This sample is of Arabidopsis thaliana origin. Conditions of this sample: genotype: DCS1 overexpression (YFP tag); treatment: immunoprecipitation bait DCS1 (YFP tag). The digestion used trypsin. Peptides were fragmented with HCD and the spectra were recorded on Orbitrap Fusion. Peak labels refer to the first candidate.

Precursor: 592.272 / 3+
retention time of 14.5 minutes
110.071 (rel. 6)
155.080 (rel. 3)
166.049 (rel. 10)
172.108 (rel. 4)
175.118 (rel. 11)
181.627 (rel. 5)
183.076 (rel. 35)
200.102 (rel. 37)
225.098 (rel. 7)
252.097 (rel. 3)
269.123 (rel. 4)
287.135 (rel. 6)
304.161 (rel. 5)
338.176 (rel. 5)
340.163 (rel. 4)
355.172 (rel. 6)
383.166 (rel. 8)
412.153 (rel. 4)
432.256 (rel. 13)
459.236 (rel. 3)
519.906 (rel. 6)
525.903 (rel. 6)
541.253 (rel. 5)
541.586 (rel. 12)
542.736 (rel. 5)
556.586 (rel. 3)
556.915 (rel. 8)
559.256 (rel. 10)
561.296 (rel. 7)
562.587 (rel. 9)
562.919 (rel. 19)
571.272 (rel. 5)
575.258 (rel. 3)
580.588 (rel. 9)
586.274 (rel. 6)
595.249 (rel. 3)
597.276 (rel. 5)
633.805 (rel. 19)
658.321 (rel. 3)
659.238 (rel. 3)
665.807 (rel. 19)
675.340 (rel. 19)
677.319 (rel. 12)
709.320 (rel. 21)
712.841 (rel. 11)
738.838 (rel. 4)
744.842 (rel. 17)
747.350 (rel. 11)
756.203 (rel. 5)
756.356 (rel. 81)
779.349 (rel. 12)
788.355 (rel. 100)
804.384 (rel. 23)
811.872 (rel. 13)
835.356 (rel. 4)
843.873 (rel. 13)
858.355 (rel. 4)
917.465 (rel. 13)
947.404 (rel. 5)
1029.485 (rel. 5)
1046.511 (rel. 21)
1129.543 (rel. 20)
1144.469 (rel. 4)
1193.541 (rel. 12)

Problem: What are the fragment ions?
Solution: imm. H (110.071) | a2 (172.108) | y1 (175.118) | b2-NH3 (183.076) | b2 (200.102) | int(SH) (225.098) | b3-H2O (269.123) | b3 (287.135) | y2 (304.161) | y5++ (338.176) | b4-H2O (340.163) | int(SASH) (383.166) | y3 (432.256) | y7++ (459.236) | y13+++ (525.903) | y4 (561.296) | precursor-H2O+++ (586.274) | y9++ (597.276) | y10-CH4SO++ (633.805) | y5-NH3 (658.321) | y10++ (665.807) | y5 (675.340) | y11-CH4SO++ (677.319) | y11++ (709.320) | y12-CH4SO++ (712.841) | y12++ (744.842) | y13-CH4SO++ (756.356) | y13-H2O++ (779.349) | y13++ (788.355) | y6 (804.384) | y14-NH3++ (843.873) | y7 (917.465) | y8-NH3 (1029.485) | y8 (1046.511) | y9-CH4SO (1129.543) | y9 (1193.541)

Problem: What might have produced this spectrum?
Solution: AQSASHM[+15.9949]ELENEKER (99%)